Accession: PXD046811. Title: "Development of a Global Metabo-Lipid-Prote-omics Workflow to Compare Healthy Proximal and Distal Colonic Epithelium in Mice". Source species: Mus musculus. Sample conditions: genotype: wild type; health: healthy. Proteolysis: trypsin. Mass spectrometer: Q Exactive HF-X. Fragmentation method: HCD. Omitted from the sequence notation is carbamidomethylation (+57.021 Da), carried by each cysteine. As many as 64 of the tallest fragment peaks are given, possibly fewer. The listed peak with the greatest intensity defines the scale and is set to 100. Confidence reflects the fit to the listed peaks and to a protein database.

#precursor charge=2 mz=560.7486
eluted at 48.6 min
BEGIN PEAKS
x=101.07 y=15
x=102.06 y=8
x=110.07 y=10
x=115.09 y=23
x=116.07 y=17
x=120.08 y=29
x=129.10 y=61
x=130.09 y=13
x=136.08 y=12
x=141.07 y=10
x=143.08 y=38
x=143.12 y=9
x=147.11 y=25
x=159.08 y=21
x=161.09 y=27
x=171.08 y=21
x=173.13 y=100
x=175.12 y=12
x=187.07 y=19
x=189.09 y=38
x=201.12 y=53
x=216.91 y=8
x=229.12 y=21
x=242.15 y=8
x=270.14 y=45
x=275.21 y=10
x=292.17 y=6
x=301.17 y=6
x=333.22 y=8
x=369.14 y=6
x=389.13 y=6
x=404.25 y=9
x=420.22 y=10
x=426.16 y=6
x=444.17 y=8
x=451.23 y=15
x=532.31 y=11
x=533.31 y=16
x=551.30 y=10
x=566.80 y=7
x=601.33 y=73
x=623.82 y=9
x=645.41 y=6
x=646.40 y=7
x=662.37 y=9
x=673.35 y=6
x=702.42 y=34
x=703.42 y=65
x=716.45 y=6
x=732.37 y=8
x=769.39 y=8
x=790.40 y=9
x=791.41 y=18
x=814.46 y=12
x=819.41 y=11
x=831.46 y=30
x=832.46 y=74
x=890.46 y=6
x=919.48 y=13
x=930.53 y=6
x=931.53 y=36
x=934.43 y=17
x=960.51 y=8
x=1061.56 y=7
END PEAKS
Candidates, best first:
- GEDSMPESLR 90%
Molecular formula: C44H73N13O19S
Calculated monoisotopic mass: 1119.4866 Da
Error: -3.6 ppm
Intensity explained: 15%
Bonds covered: 5 of 9
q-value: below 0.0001
From protein: UDP-glucose 4-epimerase (Gale, Q8R059)
Observed mass: 1119.483 Da
Order not fixed by the main ion series: G1-E2, P6-L9
Labelled peaks: E immonium (102.06), a2 (159.08), y1 (175.12), b2 (187.07), y5-H2O++ (292.17), y5++ (301.17), b4 (389.13), y5 (601.33), y6 (732.37), y7 (819.41), y8 (934.43)